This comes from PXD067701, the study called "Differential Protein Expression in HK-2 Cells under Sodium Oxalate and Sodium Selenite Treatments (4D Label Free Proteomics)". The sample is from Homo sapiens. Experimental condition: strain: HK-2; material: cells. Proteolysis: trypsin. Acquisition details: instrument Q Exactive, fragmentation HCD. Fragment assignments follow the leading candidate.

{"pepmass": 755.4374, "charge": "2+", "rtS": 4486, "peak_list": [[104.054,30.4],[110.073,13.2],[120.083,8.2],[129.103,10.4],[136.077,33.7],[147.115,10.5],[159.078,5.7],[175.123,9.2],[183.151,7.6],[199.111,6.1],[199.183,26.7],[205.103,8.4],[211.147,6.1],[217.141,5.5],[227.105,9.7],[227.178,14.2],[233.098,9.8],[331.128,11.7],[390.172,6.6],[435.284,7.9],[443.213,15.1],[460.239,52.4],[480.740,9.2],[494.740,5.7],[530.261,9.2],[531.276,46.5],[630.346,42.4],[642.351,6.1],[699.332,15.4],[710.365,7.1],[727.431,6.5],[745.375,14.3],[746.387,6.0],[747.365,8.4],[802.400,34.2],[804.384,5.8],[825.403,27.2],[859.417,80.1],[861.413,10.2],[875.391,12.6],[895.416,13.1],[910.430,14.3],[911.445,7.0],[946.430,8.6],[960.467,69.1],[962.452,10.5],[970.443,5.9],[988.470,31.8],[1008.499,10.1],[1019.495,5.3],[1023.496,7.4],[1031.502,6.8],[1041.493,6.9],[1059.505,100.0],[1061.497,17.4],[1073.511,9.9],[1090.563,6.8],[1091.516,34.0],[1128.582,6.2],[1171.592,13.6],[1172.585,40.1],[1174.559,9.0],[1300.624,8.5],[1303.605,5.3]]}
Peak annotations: none made
Rank 1: not identified
Precursor neutral mass: 1508.860 Da